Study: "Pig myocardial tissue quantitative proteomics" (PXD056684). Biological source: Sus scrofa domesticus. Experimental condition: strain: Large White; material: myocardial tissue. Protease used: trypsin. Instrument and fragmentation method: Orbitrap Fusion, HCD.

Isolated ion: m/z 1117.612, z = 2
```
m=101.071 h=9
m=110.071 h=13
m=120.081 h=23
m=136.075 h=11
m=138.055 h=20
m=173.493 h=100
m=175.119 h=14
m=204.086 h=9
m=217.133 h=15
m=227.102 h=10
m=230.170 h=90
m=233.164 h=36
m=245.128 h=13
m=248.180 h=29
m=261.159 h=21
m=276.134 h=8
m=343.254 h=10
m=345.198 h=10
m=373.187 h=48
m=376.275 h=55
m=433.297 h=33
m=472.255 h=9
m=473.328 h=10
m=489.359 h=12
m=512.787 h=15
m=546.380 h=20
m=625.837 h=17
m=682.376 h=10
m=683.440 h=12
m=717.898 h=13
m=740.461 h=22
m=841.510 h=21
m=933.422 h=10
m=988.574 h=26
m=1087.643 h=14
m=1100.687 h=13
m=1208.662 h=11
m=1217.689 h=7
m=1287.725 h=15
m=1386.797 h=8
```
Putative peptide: FLSQPFQVAEVFTGHLGK(+229.16)
Confidence in the match: 0.99
Modified residues: a TMT 6/10/11-plex tag on K18
Cleavages seen: 11 of 17
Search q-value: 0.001
Neutral mass: 2233.209 Da
Stretches of unproven order: F1-L2, S3-Q7, A9-E10
What each peak is:
```
m=101.071 h=9 (Imm-Q)
m=110.071 h=13 (Imm-H)
m=120.081 h=23 (Imm-F)
m=136.075 h=11 (none)
m=138.055 h=20 (none)
m=173.493 h=100 (none)
m=175.119 h=14 (none)
m=204.086 h=9 (none)
m=217.133 h=15 (none)
m=227.102 h=10 (none)
m=230.170 h=90 (whole tag)
m=233.164 h=36 (a2)
m=245.128 h=13 (none)
m=248.180 h=29 (none)
m=261.159 h=21 (b2)
m=276.134 h=8 (none)
m=343.254 h=10 (none)
m=345.198 h=10 (none)
m=373.187 h=48 (int(QPF))
m=376.275 h=55 (y1)
m=433.297 h=33 (y2)
m=472.255 h=9 (int(PFQV))
m=473.328 h=10 (none)
m=489.359 h=12 (none)
m=512.787 h=15 (none)
m=546.380 h=20 (y3)
m=625.837 h=17 (none)
m=682.376 h=10 (none)
m=683.440 h=12 (y4)
m=717.898 h=13 (none)
m=740.461 h=22 (y5)
m=841.510 h=21 (y6)
m=933.422 h=10 (none)
m=988.574 h=26 (y7)
m=1087.643 h=14 (y8)
m=1100.687 h=13 (none)
m=1208.662 h=11 (none)
m=1217.689 h=7 (none)
m=1287.725 h=15 (y10)
m=1386.797 h=8 (y11)
```